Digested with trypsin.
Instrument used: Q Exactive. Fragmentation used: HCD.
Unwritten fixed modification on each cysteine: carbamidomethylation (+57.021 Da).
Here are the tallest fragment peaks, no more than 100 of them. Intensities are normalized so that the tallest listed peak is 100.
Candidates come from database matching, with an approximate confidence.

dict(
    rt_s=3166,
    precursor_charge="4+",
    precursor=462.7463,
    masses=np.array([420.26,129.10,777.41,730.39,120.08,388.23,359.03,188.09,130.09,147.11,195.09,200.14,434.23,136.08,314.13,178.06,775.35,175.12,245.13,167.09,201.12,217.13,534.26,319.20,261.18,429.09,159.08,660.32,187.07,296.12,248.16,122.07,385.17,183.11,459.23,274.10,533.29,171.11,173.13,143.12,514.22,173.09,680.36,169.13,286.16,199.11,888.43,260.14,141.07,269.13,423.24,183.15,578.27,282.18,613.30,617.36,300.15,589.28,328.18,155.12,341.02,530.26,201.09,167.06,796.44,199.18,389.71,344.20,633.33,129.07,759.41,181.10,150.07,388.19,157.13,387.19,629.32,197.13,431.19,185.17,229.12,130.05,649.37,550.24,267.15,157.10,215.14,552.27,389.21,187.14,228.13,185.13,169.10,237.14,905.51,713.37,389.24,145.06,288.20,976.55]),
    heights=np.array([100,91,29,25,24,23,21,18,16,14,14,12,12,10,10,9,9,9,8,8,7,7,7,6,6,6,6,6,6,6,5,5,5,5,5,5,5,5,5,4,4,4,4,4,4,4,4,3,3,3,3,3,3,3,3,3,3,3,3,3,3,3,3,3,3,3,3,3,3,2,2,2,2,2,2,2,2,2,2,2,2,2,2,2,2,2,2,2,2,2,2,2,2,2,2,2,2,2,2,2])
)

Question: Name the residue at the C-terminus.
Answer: The residue is lysine (K).

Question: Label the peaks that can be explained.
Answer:
y1 +K: 147.11
y2 +T: 248.16
y3 +A: 319.20
y4 +D: 434.23
y5 +V: 533.29
y5 2+: 267.15
y6 +F: 680.36
y7 +P: 777.41
y7 2+: 389.21
y8 +K: 905.51
y9 +A: 976.55
b2 +MK: 260.14
y1-H2O: 129.10
y1-NH3: 130.09
y7-H2O: 759.41
imm F: 120.08

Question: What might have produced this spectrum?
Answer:
* MKPTDAEVAKPFVDATK, 99%